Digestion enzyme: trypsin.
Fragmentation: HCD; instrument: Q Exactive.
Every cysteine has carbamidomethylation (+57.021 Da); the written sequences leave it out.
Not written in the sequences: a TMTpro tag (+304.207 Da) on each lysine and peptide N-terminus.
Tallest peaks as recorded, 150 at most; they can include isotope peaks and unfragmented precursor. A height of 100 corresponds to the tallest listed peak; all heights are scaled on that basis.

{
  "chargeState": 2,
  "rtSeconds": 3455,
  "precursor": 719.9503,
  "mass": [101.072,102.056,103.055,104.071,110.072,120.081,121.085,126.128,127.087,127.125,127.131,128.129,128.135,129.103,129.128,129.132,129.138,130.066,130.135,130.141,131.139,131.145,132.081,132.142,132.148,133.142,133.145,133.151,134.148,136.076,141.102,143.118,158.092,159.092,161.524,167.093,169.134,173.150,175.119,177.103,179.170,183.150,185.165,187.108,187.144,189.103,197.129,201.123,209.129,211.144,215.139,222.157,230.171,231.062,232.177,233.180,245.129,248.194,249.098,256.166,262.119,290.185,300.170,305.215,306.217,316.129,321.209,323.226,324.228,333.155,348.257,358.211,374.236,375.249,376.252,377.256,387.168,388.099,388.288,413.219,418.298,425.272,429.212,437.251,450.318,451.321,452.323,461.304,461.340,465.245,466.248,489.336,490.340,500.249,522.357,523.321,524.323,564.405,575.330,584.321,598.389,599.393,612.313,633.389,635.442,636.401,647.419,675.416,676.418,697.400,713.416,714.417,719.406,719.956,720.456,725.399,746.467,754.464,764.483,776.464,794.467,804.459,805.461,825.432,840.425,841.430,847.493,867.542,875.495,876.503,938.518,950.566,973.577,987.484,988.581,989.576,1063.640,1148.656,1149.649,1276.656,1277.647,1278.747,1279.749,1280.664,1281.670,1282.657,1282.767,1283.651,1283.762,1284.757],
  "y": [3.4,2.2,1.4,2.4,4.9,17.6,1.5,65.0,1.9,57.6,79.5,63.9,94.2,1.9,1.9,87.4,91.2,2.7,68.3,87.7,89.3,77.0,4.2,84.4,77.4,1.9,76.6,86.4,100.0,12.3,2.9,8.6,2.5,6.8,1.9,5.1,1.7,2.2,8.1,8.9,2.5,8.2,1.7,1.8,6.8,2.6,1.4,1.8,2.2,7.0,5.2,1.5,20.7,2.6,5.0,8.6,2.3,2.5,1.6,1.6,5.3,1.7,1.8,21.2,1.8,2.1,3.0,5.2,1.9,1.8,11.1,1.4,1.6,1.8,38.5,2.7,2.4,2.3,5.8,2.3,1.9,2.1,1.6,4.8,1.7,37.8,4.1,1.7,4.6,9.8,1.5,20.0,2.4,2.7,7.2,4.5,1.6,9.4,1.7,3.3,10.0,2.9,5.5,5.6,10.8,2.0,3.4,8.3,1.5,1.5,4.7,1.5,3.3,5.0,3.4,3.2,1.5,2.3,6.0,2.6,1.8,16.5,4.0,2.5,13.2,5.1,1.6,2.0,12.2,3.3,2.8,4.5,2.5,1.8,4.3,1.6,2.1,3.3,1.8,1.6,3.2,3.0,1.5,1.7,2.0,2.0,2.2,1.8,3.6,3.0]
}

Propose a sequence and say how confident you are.
#1 ALWQ[Deamidated]ALK, 99%

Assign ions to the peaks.
126.128 reporter ion
127.125 reporter ion
127.131 reporter ion
128.129 reporter ion
128.135 reporter ion
129.128 reporter ion
129.132 reporter ion
129.138 reporter ion
130.135 reporter ion
130.141 reporter ion
131.139 reporter ion
131.145 reporter ion
132.142 reporter ion
132.148 reporter ion
133.142 reporter ion
133.145 reporter ion
133.151 reporter ion
134.148 reporter ion
159.092 imm. W
305.215 tag ion
306.217 tag ion iso1
348.257 a1
374.236 y4-NH3^2+
376.252 b1
377.256 b1 iso1
387.168 internal-WQ[Deamidated]A
429.212 internal-LWQ[Deamidated]
451.321 y1
452.323 y1 iso1
461.340 a2
489.336 b2
490.340 b2 iso1
500.249 internal-LWQ[Deamidated]A
564.405 y2
635.442 y3
647.419 a3
675.416 b3
676.418 b3 iso1
764.483 y4
776.464 a4
804.459 b4
805.461 b4 iso1
875.495 b5
876.503 b5 iso1
950.566 y5
988.581 b6
989.576 b6 iso1
1063.640 y6